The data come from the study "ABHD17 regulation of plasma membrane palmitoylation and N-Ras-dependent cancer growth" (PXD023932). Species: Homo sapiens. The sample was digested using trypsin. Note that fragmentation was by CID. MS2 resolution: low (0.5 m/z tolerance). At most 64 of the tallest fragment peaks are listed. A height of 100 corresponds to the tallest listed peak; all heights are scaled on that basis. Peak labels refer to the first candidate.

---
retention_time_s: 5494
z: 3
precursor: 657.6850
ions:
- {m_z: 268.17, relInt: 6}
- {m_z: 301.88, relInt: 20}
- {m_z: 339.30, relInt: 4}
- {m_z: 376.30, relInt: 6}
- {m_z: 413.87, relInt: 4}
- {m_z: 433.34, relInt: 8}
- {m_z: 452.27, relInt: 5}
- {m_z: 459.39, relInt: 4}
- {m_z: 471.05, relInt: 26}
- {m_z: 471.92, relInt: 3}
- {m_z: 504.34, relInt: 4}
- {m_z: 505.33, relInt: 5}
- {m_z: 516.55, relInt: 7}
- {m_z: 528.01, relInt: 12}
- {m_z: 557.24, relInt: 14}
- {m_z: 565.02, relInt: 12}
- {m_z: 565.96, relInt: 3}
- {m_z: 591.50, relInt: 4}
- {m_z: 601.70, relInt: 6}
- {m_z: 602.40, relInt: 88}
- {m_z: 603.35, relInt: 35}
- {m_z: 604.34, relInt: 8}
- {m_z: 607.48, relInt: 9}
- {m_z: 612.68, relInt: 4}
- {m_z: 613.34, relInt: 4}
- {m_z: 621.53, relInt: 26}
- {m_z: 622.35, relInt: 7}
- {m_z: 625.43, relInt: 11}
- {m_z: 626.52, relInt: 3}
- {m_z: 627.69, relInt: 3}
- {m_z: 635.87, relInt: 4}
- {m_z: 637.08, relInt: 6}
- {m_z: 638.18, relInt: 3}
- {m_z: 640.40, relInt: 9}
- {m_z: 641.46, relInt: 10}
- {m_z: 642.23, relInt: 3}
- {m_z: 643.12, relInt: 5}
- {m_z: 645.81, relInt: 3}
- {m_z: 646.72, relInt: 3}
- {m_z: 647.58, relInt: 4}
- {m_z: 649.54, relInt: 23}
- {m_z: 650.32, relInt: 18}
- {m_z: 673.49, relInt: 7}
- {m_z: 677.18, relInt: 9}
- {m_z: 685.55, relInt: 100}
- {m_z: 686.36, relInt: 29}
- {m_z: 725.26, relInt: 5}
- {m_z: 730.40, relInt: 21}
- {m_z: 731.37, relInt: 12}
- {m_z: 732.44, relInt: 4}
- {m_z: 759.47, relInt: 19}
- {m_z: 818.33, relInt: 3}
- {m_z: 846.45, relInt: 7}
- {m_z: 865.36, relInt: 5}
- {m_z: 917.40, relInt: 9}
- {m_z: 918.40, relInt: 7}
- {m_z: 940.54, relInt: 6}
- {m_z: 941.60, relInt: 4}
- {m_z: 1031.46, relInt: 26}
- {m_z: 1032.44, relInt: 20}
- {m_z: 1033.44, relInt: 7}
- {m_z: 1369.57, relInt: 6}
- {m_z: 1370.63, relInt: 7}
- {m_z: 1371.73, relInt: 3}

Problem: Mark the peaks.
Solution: y3 2+ = 301.88, y1 = 376.30, y7 2+ = 471.05, y2 = 505.33, y8 2+ = 528.01, b8 2+ = 565.02, y3 = 602.40, y3 isotope = 603.35, b9 2+ = 621.53, b4-H2O = 640.40, y4 = 673.49, b11 2+ = 685.55, y5 = 730.40, y5 isotope = 731.37, b5 = 818.33, b6 = 917.40, y7 = 940.54, y7 isotope = 941.60, b7 = 1031.46, b7 isotope = 1032.44, b11 = 1369.57

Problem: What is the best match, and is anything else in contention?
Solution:
1) (tmt)-QDANC(cam)VNPLGAPEK(tmt), high

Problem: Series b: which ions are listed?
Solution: b5, b6, b7, b8, b9 and b11.